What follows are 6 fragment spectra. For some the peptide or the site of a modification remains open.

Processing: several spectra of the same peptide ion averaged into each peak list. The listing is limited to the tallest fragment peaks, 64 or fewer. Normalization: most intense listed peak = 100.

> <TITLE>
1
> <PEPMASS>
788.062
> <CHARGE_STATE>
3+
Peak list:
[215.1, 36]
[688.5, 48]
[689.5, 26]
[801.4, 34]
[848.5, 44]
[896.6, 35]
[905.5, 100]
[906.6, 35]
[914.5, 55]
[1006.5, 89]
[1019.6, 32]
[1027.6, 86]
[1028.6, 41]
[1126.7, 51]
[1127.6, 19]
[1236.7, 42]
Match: SAQFEHTLLVTETGC[+57.0215]EVLTAR - 90%
Molecular formula: C101H164N28O35S; Theoretical neutral mass: 2361.1635 Da; Residues whose order the peaks leave open: S1-T7, T11-E12, E16-R21
Interpreted peaks: y6 = 688.5; y6 isotope = 689.5; b7 = 801.4; y7 = 848.5; b8-H2O = 896.6; y8 = 905.5; y8 isotope = 906.6; b8 = 914.5; y9 = 1006.5; b9 = 1027.6; b9 isotope = 1028.6; b10 = 1126.7; b10 isotope = 1127.6; y11 = 1236.7

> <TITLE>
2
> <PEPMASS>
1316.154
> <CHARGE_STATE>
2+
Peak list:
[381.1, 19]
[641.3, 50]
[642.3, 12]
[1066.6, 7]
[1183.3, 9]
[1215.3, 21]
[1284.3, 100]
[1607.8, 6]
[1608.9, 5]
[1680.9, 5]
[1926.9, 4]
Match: SDLEAPIAIRPTSETVM[+15.9949]YPYFSK - 60%
Interpreted peaks: y3 = 381.1; y5 = 641.3; y5 isotope = 642.3; b10 = 1066.6; y21(2+) = 1215.3; b16 = 1680.9

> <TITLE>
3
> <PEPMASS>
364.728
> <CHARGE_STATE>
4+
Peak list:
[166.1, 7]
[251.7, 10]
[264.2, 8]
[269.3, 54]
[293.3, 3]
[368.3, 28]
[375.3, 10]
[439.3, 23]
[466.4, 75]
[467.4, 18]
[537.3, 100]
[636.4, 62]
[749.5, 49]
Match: RPLVLQLVHQPR - 90%
Molecular formula: C66H114N22O15; Theoretical neutral mass: 1454.8834 Da; Residues whose order the peaks leave open: R1-V4, H9-R12
Interpreted peaks: y4(2+) = 269.3; y7(3+) = 293.3; y6(2+) = 375.3; y7(2+) = 439.3; b4 = 466.4; b4 isotope = 467.4; y4 = 537.3; y5 = 636.4; y6 = 749.5

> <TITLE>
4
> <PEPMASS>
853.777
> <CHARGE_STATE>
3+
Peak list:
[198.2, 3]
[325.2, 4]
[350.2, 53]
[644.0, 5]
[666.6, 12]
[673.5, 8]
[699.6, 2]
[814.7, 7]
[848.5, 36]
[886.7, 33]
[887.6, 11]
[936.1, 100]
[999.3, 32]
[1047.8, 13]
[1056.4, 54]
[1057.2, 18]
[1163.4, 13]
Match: SFDVNKPGSEVDEIRGGVAGGSILR - 90%
Molecular formula: C109H179N33O38; Theoretical neutral mass: 2558.3089 Da; Residues whose order the peaks leave open: S1-F2, K6-S9, E10-R25
Interpreted peaks: b3 = 350.2; y20(3+) or b20-H2O(3+) = 666.6; y16(2+) = 814.7; y18(2+) or y10 = 886.7; y20(2+) = 999.3; y21(2+) = 1056.4; y23(2+) = 1163.4

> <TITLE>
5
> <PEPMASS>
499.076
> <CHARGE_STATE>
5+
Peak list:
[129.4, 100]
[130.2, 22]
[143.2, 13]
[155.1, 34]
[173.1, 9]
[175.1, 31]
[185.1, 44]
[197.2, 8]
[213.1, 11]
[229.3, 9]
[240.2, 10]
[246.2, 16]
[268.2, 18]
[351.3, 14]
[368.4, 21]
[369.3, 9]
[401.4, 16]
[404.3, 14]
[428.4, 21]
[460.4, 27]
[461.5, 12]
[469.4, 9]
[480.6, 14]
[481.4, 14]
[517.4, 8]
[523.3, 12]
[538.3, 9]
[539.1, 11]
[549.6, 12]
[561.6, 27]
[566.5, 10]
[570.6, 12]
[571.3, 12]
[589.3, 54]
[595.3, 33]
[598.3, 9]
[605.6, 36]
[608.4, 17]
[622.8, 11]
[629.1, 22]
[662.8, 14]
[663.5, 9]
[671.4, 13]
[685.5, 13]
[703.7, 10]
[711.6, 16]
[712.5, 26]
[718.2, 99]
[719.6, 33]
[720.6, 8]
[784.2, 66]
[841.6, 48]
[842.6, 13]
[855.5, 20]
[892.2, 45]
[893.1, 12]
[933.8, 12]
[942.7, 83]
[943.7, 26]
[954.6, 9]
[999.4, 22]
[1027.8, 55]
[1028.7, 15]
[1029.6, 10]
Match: VIKPGITTDEIDRVVHEETIAR - 99%
Molecular formula: C108H183N31O36; Theoretical neutral mass: 2490.3442 Da; Residues whose order the peaks leave open: V1-I2, K3-P4, R13-V14, T19-I20
Interpreted peaks: y1 = 175.1; a2 = 185.1; b2 = 213.1; y2 = 246.2; y7(2+) = 428.4; y4 = 460.4; y13(3+) = 523.3; y14(3+) = 561.6; y5-H2O = 571.3; y5 = 589.3; y15(3+) = 595.3; y10(2+) = 605.6; b6 = 608.4; y11(2+) = 662.8; y6 = 718.2; y12(2+) = 719.6; y13(2+) = 784.2; y14(2+) = 841.6; y7 = 855.5; y15(2+) = 892.2; y16(2+) = 942.7; y8 = 954.6; y17(2+) = 999.4; y18(2+) = 1027.8

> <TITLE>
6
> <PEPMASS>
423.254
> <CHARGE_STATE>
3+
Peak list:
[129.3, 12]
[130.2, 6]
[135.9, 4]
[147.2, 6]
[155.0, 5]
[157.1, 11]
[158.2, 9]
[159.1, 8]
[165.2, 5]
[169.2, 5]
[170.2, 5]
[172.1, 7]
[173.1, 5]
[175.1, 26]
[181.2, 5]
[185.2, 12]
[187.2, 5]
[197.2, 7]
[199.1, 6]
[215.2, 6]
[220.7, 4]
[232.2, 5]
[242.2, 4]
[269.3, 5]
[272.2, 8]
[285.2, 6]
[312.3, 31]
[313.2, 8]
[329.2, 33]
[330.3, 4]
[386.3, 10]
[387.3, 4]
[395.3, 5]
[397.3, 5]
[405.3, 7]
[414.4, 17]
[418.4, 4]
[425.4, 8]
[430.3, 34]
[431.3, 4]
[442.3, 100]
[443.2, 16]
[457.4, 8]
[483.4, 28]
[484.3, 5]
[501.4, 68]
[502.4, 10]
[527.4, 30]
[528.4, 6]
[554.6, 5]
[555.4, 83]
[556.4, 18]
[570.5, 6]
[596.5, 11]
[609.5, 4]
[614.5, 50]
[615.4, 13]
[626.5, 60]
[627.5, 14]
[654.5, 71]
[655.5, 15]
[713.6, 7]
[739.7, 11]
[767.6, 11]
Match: RGVEIVIATPGR - 99%
Molecular formula: C55H98N18O16; Theoretical neutral mass: 1266.7408 Da; Residues whose order the peaks leave open: R1-E4
Interpreted peaks: y1-H2O or b3(2+) = 157.1; y1 = 175.1; b2-NH3 = 197.2; y2-NH3 = 215.2; y2 = 232.2; y3-NH3 = 312.3; y3 = 329.2; b4-NH3 = 425.4; y4 = 430.3; y4 isotope = 431.3; b4 = 442.3; b4 isotope = 443.2; y5-H2O = 483.4; y5 = 501.4; y5 isotope = 502.4; a5 or y10(2+) = 527.4; b5 = 555.4; y6 = 614.5; y6 isotope = 615.4; b6 = 654.5; b6 isotope = 655.5; y7 = 713.6; b7 = 767.6

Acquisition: In terms of species, the sample is from Zea mays. Peptide fragmentation: HCD. Low-resolution MS/MS; allow 0.5 m/z on fragment masses.